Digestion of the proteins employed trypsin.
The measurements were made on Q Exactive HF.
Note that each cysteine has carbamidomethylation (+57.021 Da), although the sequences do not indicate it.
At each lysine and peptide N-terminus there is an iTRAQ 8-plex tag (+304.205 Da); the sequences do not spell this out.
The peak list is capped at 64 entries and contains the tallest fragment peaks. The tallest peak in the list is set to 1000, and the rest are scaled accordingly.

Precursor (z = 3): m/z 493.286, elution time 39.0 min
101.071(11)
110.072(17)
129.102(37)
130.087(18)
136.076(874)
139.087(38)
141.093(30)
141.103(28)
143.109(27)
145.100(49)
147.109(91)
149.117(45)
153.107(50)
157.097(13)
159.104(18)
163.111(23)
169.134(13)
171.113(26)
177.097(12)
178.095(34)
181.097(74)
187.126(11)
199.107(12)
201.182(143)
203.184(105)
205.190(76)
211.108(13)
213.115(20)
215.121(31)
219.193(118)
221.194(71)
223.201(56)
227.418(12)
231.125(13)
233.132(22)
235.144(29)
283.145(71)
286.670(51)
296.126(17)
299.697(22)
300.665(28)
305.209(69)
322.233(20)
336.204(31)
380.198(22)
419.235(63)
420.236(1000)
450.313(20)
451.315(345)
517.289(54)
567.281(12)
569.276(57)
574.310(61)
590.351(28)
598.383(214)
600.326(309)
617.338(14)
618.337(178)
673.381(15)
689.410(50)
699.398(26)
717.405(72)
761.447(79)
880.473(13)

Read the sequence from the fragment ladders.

Precursor m/z 493.286, charge 3+, neutral mass 1476.836 Da.

y series, C-terminal end first, starting from the mass of water plus a proton (19.018):
y1 451.315: +432.297 = K(+304.21)
y2 598.383: +147.068 = F
y3 761.447: +163.064 = Y
Taking the last y ion from MH+ leaves 716.40 = residues left unassigned

Take a proton (1.007) as the start and read the b series from the N-terminus:
b1 420.236: +419.229 = D with the terminal +304.21
b2 517.289: +97.053 = P
b3 618.337: +101.048 = T
b4 717.405: +99.068 = V
b5 880.473: +163.068 = Y
From the last b ion to the whole peptide (MH+, less water): 579.36 = perhaps F + K(+304.21) (order unknown)

Match: DPTVYFK, calculated mass 1476.844 Da.

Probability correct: 99%
Ions assigned:
451.315: y(1)
598.383: y(2)
299.697: y(2)(2+)
761.447: y(3)
420.236: b(1)
517.289: b(2)
618.337: b(3)
717.405: b(4)
880.473: b(5)
600.326: b(3)-H2O
699.398: b(4)-H2O
689.410: a(4)
171.113: PT-CO internal
181.097: PT-H2O internal
199.107: PT internal
136.076: Y immonium
305.209: tag ion